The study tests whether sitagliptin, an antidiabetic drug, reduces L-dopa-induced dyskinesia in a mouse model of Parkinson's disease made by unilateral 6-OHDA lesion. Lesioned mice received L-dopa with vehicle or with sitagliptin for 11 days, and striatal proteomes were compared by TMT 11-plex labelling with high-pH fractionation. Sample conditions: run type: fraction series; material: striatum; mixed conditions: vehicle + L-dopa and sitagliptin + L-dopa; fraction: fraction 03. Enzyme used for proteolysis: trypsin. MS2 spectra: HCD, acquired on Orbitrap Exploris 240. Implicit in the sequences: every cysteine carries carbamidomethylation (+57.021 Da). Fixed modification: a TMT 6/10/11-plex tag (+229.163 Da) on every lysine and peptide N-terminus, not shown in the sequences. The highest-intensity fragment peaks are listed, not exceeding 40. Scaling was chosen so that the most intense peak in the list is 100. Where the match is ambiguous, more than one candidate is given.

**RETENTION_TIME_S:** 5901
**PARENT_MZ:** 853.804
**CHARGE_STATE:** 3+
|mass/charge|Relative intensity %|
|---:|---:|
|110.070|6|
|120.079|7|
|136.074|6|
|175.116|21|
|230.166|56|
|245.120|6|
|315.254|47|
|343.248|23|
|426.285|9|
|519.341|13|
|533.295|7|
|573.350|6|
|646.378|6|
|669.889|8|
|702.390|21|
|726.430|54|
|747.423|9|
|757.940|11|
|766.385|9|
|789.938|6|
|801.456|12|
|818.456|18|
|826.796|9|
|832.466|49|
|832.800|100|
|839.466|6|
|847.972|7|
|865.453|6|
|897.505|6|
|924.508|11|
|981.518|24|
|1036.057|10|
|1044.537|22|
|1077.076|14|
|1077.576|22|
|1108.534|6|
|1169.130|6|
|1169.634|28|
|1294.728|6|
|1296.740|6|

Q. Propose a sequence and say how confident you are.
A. IM[Oxidation]FEVQDLKYATLATVSR (confidence 99%)

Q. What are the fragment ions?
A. 175.12: y1, 533.30: y5, 646.38: y6, 747.42: y7, 818.46: y8, 981.52: y9, 669.89: y10²⁺, 726.43: y11²⁺, 847.97: y13²⁺, 897.51: y14²⁺, 343.25: b1, 766.39: b4, 865.45: b5, 1108.53: b7, 789.94: b9²⁺, 245.12: y2-NH3, 839.47: y13-NH3²⁺, 426.29: b2-CH4SO, 573.35: b3-CH4SO, 702.39: b4-CH4SO, 801.46: b5-CH4SO, 1044.54: b7-CH4SO, 315.25: a1, 832.47: precursor-CH4SO³⁺, 120.08: imm. F, 136.07: imm. Y, 230.17: intact tag, 832.80: precursor-CH4SO³⁺ M+1

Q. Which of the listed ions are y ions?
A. y1, y5, y6, y7, y8, y9, y10, y11, y13 and y14.